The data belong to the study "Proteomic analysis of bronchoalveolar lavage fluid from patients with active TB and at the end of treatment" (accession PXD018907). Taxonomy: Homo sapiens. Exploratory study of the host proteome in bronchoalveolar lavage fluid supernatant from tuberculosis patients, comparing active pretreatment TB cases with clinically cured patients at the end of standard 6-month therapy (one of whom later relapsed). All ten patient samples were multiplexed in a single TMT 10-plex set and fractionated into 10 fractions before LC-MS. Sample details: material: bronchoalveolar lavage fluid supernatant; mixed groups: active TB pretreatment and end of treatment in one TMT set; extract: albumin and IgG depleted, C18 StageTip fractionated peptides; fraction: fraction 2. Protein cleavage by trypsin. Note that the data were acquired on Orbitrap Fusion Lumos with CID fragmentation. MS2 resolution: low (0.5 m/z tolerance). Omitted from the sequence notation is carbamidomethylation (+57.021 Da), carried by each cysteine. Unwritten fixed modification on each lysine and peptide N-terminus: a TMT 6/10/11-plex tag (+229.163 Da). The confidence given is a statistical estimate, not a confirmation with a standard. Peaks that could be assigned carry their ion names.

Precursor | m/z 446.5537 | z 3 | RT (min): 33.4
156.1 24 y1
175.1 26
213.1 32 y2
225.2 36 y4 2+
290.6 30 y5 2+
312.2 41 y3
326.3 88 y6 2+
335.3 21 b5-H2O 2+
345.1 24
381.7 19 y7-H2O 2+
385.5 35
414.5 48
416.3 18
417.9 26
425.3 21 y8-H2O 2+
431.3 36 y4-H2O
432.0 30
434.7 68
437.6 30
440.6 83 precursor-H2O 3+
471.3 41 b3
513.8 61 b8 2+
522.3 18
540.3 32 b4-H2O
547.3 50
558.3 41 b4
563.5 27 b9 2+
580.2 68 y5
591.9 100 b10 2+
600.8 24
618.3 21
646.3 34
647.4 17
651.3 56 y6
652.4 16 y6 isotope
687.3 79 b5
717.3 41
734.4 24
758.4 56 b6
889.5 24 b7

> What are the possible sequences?
GPSSEAMHVGH
Certainty: 0.99

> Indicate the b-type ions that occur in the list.
b3, b4, b5, b6, b7, b8, b9 and b10.